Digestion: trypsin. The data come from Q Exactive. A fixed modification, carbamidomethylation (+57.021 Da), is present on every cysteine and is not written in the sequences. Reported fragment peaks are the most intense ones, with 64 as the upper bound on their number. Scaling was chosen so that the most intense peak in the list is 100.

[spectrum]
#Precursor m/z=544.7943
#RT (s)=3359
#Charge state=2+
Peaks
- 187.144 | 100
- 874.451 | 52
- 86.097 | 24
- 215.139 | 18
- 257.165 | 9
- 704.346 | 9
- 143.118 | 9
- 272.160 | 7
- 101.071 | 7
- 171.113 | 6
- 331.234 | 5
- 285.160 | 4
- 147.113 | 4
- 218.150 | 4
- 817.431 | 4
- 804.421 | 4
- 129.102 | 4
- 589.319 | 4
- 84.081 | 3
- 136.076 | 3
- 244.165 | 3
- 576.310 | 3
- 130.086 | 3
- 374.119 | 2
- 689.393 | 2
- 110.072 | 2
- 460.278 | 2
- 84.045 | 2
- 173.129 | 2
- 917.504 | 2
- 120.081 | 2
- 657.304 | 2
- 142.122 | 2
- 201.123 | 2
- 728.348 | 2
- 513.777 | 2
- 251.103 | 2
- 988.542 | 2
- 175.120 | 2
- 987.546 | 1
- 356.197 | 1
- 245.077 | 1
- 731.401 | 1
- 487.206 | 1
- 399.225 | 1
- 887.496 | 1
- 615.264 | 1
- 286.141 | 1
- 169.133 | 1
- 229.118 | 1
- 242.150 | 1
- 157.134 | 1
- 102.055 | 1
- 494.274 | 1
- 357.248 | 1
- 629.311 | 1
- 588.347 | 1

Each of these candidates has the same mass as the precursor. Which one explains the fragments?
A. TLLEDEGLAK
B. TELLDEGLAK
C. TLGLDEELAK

C fits best.

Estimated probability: 0.99
Peak labels: 187.144 -> a2, 874.451 -> y8, 86.097 -> imm(L/I), 215.139 -> b2, 704.346 -> y6, 143.118 -> int. LG-CO, 272.160 -> b3, 171.113 -> int. LG, 331.234 -> y3, 147.113 -> y1, 218.150 -> y2, 817.431 -> y7, 129.102 -> y1-H2O, 589.319 -> y5, 84.081 -> imm(K-NH3), 244.165 -> a3, 130.086 -> y1-NH3, 374.119 -> int. DEE, 460.278 -> y4, 84.045 -> imm(E-H2O), 201.123 -> y2-NH3, 245.077 -> int. DE, 487.206 -> int. LDEE, 399.225 -> int. LGLD, 286.141 -> int. GLD, 229.118 -> int. LD, 102.055 -> imm(E), 494.274 -> y9++, 629.311 -> b6